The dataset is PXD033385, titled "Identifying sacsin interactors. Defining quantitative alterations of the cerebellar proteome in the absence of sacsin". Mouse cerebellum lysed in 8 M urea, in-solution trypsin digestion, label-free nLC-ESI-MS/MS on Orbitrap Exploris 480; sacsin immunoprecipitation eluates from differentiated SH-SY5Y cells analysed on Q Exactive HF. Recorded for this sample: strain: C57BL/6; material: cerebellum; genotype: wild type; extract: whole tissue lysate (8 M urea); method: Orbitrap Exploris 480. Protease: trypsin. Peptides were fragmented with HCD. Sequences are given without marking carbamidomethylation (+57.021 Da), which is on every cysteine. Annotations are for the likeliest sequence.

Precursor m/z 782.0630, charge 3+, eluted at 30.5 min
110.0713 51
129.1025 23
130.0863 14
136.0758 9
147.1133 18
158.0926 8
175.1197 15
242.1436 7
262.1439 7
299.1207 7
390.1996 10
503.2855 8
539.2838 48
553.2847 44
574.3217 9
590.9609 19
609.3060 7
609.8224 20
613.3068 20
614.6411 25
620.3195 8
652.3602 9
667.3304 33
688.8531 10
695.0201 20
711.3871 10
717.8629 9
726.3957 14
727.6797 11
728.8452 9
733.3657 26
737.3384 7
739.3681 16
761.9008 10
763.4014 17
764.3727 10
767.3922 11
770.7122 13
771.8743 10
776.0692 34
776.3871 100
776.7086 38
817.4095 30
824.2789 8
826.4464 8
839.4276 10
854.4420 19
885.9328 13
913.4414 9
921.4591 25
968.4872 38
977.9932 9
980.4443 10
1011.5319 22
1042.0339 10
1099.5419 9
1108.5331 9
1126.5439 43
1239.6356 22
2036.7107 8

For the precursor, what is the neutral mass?
Applying (m/z − 1.00728) × 3 yields 2343.167 Da.

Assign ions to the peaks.
110.07	Imm-H
129.10	y1-H2O
130.09	y1-NH3
147.11	y1
262.14	y2
390.20	y3
503.29	y4
553.28	b10++
574.32	y5
609.82	b11++
613.31	b6
620.32	y11++
667.33	b12++
688.85	y12++
711.39	y6
717.86	b13++
726.40	b7
776.07	parent-H2O+++
776.39	parent-NH3+++
817.41	b15++
839.43	y7
854.44	b8
885.93	b16++
921.46	b17++
968.49	b9
977.99	b18++
1011.53	y9
1042.03	b19++
1099.54	b20++
1108.53	y10-H2O
1126.54	y10
1239.64	y11

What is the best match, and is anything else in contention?
AAQRADLQNHLDTAQHALQDK (confidence 99%)